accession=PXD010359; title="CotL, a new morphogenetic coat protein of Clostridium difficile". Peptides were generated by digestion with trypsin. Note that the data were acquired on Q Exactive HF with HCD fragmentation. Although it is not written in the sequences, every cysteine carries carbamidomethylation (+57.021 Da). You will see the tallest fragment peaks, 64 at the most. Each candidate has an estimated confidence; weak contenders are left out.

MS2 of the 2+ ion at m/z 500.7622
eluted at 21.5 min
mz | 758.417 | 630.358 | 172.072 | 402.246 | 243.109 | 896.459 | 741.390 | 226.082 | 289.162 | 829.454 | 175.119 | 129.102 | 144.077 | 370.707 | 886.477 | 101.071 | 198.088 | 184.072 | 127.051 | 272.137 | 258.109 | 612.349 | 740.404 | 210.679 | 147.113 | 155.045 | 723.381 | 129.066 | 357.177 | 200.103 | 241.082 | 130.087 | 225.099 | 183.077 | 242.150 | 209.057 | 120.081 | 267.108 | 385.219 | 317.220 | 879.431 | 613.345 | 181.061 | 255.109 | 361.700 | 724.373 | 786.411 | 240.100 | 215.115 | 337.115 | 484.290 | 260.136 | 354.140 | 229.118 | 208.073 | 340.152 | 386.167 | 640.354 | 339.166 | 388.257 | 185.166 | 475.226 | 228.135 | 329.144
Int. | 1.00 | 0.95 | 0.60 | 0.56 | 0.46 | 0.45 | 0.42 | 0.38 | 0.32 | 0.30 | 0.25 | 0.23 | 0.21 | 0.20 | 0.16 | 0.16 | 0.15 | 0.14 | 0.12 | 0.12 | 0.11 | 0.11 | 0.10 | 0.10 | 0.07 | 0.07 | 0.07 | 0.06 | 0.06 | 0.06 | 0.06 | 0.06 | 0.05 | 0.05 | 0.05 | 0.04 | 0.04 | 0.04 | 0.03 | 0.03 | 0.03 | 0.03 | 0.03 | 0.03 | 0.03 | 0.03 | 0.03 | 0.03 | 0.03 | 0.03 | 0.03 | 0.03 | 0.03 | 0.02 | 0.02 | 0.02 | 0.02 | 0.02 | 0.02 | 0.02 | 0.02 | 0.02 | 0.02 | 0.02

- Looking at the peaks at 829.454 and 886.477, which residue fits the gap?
  The separation is 57.023, consistent with glycine (G) at residue mass 57.021.

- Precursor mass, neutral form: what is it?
  999.510 Da, which is the difference m/z − 1.00728 multiplied by 2.

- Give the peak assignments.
  175.119 → y1
289.162 → y2
402.246 → y3
630.358 → y5
758.417 → y6
829.454 → y7
886.477 → y8
172.072 → b2
243.109 → b3
272.137 → y2-17
385.219 → y3-17
484.290 → y4-17
612.349 → y5-18
740.404 → y6-18
741.390 → y6-17
370.707 → y6-18(2+)
155.045 → b2-17
225.099 → b3-18
226.082 → b3-17
354.140 → b4-17
144.077 → a2
215.115 → a3
129.066 → internal-GA
200.103 → internal-AQ
228.135 → internal-IN
229.118 → internal-EV
240.100 → internal-QE-18
258.109 → internal-QE
329.144 → internal-AQE
339.166 → internal-QEV-18
357.177 → internal-QEV
386.167 → internal-GAQE
101.071 → Q immonium

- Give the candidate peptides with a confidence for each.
  NGAQEVINR
ID confidence: secure
Also possible: nothing close

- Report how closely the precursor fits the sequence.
  Taking 500.7622 as the calculated m/z, the error equals +0.1 ppm.

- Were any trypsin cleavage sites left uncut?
  Missed sites: 0.